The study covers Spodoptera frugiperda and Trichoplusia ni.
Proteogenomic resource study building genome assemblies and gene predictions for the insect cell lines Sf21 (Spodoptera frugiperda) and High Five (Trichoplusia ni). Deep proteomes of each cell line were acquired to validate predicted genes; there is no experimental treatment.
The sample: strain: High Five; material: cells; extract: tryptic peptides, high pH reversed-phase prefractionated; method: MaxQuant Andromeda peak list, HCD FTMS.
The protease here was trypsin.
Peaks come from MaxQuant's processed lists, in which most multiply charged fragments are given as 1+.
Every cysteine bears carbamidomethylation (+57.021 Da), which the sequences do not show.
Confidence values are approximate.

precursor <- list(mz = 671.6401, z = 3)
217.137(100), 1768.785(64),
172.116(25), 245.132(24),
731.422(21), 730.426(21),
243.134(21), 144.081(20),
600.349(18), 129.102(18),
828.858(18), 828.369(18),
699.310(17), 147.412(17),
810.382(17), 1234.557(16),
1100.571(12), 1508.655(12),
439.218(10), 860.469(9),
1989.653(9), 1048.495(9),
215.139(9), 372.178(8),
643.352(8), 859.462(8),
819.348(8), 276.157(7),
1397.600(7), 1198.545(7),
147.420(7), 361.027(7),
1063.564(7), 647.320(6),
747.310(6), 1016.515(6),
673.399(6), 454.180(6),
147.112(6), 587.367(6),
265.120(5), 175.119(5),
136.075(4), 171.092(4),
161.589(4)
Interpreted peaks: 129.102 = y1-H2O; 136.075 = Y immonium; 147.112 = y1; 215.139 = int LE-CO; 217.137 = a2; 243.134 = int LE; 245.132 = b2; 276.157 = y2; 372.178 = int LEE; 439.218 = y3; 647.320 = y5; 699.310 = y11²⁺; 810.382 = y6; 819.348 = y13-H2O²⁺; 828.369 = y13²⁺; 1048.495 = y8; 1234.557 = y10; 1397.600 = y11; 1508.655 = y12-H2O; 1768.785 = y14
Candidate: MILEEYGETHYHAYEK (99%)
Chemical formula: C91H129N21O29S; Theoretical neutral mass: 2011.8986 Da; Stretches of unproven order: M1-I2, G7-E8, T9-H10, H12-A13